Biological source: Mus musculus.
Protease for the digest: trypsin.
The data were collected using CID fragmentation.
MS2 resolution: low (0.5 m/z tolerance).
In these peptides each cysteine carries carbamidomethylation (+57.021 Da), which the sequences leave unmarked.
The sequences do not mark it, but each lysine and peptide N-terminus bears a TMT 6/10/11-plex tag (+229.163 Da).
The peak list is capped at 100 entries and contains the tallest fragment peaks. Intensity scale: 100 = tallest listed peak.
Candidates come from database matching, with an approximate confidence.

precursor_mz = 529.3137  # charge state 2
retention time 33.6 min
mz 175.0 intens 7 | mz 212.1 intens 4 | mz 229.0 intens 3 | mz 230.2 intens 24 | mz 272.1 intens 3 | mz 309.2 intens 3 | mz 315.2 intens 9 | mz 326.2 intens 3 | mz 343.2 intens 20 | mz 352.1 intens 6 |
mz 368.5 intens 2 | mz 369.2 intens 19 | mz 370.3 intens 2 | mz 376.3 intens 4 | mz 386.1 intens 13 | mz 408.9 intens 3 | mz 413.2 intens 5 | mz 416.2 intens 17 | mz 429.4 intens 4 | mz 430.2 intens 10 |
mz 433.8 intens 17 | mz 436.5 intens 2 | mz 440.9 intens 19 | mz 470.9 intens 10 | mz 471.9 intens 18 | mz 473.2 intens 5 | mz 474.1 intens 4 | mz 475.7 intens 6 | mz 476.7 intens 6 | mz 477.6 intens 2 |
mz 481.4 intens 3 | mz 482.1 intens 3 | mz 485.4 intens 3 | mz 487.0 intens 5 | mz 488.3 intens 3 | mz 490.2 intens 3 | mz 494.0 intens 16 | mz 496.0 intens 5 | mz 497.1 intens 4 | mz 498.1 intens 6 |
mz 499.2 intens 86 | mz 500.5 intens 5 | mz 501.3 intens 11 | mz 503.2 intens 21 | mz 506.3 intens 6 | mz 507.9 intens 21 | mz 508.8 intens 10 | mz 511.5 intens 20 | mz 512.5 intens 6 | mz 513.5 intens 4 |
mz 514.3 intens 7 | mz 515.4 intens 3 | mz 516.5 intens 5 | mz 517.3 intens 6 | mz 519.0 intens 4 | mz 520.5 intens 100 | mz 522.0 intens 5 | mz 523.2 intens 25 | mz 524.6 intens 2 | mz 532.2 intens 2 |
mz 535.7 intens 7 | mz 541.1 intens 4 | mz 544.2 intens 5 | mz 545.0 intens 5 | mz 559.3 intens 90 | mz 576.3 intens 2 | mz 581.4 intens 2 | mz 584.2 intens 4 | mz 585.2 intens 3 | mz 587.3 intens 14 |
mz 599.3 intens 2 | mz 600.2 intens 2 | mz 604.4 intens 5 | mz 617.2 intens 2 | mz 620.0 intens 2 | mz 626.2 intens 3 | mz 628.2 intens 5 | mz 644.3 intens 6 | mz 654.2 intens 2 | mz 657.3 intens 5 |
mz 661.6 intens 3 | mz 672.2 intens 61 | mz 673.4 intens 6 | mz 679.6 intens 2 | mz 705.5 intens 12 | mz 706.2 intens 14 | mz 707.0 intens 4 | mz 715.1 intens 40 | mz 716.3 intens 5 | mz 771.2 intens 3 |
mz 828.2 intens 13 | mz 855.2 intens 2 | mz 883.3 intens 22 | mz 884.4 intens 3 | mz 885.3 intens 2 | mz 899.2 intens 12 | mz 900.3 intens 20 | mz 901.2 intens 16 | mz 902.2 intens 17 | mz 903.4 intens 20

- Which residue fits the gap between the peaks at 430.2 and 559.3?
  The residue mass of glutamate (E) is 129.0, which matches the gap of 129.1.

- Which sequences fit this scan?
  - ISEIPNR	0.90

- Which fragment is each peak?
  y1 175.0, a1 315.2, b1 343.2, y3 386.1, b2 430.2, y4 499.2, precursor-H2O++ 520.5, b3-H2O 541.1, b3 559.3, y5 628.2, b4-H2O 654.2, b4 672.2, b4 M+1 673.4, y6 715.1, b6 883.3, b6 M+1 884.4

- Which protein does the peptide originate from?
  Transforming acidic coiled-coil-containing protein 1 (Tacc1, Q6Y685), residues 490 to 496.